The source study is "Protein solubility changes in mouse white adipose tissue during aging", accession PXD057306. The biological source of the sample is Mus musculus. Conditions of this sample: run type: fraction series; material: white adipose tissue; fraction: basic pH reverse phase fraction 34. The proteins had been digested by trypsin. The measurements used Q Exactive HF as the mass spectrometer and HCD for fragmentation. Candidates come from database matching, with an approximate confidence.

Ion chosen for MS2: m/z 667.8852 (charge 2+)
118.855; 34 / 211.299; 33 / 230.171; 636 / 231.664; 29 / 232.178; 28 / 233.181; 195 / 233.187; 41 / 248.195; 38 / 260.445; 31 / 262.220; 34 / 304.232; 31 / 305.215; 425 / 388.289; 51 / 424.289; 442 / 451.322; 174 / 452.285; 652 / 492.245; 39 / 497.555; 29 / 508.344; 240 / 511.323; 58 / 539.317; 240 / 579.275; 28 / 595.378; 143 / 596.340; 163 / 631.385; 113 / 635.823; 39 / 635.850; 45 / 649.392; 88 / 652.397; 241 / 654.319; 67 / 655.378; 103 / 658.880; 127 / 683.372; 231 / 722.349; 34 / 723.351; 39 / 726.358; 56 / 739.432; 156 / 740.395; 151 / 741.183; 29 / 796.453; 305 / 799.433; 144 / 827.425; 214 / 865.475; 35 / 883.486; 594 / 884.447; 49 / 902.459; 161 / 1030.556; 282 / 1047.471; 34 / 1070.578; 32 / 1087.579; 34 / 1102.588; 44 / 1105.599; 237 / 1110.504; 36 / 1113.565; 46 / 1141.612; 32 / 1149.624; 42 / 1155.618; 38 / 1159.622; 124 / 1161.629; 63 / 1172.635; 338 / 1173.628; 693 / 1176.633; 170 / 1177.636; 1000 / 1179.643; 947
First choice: (+304.21)-FSGSGSGK(+304.21)
Certainty: 0.99
PTMs: a TMTpro tag on the N-terminus and a TMTpro tag on K8
Calculated mass: 1333.7487 Da
Precursor error: +5.3 ppm
Intensity explained: 44%
Bond coverage: 7 of 7
Residues the ladder does not order: none
Ion assignments:
305.215,whole tag
424.289,a1
451.322,y1
452.285,b1
508.344,y2
511.323,a2
539.317,b2
595.378,y3
596.340,b3
652.397,y4
655.378,a4
658.880,precursor-H2O++
683.372,b4
739.432,y5
740.395,b5
796.453,y6
799.433,a6
827.425,b6
865.475,y7-H2O
883.486,y7
884.447,b7